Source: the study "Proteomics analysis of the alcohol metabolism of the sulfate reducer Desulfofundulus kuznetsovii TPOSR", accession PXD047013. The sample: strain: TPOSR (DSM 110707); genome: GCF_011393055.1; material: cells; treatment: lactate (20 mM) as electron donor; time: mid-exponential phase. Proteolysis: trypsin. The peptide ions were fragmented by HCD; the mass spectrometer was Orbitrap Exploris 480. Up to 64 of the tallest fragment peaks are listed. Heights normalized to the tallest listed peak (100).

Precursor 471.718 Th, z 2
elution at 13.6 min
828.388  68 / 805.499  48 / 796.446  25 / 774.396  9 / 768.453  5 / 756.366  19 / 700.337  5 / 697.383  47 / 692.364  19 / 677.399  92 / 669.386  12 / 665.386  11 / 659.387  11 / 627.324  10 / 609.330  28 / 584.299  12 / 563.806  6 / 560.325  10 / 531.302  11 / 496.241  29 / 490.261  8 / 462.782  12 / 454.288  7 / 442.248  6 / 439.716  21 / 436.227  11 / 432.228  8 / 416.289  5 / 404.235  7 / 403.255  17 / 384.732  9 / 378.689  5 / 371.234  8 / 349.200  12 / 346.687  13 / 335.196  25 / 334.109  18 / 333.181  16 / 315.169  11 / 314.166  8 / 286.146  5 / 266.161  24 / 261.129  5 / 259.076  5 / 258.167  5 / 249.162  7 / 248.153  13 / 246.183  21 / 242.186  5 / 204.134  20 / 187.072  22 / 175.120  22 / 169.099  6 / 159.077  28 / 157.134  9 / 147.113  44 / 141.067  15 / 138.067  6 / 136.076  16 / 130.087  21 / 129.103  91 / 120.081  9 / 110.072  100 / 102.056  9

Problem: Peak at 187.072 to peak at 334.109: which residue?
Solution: For a gap of 147.037, the match is methionine (M) with oxidation, with residue mass 147.035.

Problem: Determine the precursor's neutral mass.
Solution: Taking the proton mass 1.00728 off the m/z and then multiplying by 2 gives 941.421 Da.

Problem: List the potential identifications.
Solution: GEM[Oxidation]LYEGK 99%

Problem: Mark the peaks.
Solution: 147.113 = y1, 204.134 = y2, 333.181 = y3, 496.241 = y4, 609.330 = y5, 756.366 = y6, 378.689 = y6++, 187.072 = b2, 334.109 = b3, 129.103 = y1-H2O, 130.087 = y1-NH3, 315.169 = y3-H2O, 692.364 = y6-CH4SO, 346.687 = y6-CH4SO++, 159.077 = a2, 102.056 = imm. E, 136.076 = imm. Y
Apparently also in the isolation window: HKGGFGLVK (2+), giving 246.183 = y2, 266.161 = b2, 416.289 = y4, 584.299 = b6, 677.399 = y7, 697.383 = b7, 805.499 = y8